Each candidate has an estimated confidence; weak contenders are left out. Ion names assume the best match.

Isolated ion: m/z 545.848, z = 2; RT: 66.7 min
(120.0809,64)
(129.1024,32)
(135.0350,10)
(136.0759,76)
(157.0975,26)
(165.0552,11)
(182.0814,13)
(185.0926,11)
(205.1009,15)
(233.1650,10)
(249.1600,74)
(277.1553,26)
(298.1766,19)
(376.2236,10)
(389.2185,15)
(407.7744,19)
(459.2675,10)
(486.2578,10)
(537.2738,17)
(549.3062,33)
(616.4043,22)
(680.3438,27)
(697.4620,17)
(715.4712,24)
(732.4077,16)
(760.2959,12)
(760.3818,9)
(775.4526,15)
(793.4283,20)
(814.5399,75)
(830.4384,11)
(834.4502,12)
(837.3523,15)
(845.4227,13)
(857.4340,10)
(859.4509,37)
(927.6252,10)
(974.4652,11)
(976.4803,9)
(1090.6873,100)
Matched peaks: 616.40 = y5, 715.47 = y6, 814.54 = y7, 407.77 = y7^2+, 927.63 = y8, 277.16 = b2, 376.22 = b3, 697.46 = y6-H2O, 249.16 = a2, 1090.69 = p, 136.08 = immonium Y
Matches:
1. YLVVKIEKV | 99%
Formula: C53H91N11O13 | Theoretical neutral mass: 1089.6798 Da | Intensity explained: 47% | Source protein: Dedicator of cytokinesis protein 8 (DOCK8, Q8NF50) | Species: Homo sapiens | Stretches of unproven order: K5-V9

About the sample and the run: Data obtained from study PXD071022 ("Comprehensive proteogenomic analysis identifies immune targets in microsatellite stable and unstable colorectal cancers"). Material from Homo sapiens was analysed. Enzyme: none (no digestion step). Recorded on Orbitrap Ascend.